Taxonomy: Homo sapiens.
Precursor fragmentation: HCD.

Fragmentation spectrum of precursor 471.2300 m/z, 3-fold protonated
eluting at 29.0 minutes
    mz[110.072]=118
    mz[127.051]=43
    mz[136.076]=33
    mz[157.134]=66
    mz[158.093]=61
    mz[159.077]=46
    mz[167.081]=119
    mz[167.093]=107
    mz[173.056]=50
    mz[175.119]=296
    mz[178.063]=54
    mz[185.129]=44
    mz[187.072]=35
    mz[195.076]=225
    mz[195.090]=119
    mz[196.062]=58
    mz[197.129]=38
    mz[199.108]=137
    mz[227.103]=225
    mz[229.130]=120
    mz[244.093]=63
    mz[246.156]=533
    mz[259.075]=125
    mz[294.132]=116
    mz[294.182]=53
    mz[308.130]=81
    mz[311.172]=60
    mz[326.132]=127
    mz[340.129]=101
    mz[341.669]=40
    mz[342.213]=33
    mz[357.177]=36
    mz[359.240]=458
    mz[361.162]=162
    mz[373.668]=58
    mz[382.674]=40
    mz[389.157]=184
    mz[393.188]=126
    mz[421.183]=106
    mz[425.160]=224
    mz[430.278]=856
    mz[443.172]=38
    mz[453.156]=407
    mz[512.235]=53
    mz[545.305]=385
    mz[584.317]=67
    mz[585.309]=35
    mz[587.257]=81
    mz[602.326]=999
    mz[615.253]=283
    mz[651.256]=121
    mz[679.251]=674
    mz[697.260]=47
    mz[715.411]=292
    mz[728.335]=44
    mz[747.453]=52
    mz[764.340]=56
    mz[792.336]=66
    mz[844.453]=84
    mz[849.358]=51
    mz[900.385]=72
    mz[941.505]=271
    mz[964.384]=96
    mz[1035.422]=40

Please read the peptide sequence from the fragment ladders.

With a charge of 3+, the precursor at m/z 471.2300 amounts to 1410.668 Da as a neutral molecule.

The y ions, taken from the C-terminus, build up from water plus a proton (19.018):
y1 175.119: +156.101 = R
y2 246.156: +71.037 = A
y3 359.240: +113.084 = L/I
y4 430.278: +71.038 = A
y5 545.305: +115.027 = D
y6 602.326: +57.021 = G
y7 715.411: +113.085 = L/I
y8 844.453: +129.042 = E
y9 941.505: +97.052 = P
Last y ion to MH+: 470.17 = a gap that this step does not resolve

What the steps support is [470.17 Da]PELGDALAR; they leave the rest open. Any L could be I.

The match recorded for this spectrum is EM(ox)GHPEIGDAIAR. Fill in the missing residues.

- EM(ox)GH: calculated 470.158, observed 470.17
Peptide mass: 1410.656 Da (calculated).

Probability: 90%
Ions assigned:
- 602.33: y_6
- 430.28: y_4
- 679.25: b_6-H2O
- 246.16: y_2
- 359.24: y_3
- 453.16: b_4-H2O
- 545.31: y_5
- 175.12: y_1
- 715.41: y_7
- 941.51: y_9
- 227.10: int PE
- 199.11: int PE-CO
- 259.08: b_2-H2O
- 229.13: y_2-NH3
- 195.09: int GH
- 110.07: immonium H
- 167.09: int GH-CO
- 421.18: int GHPE
- 340.13: b_6-H2O++
- 964.38: b_9-H2O
- 844.45: y_8
- 584.32: y_6-H2O
- 792.34: b_7-H2O
- 157.13: int AI-CO
- 244.09: int GDA
- 158.09: y_1-NH3
- 512.24: int PEIGD
- 849.36: b_8-H2O
- 173.06: int GD
- 697.26: b_6
- 159.08: int DA-CO
- 185.13: int AI
- 1035.42: b_10-H2O
- 357.18: int IGDA
- 187.07: int DA
- 342.21: y_3-NH3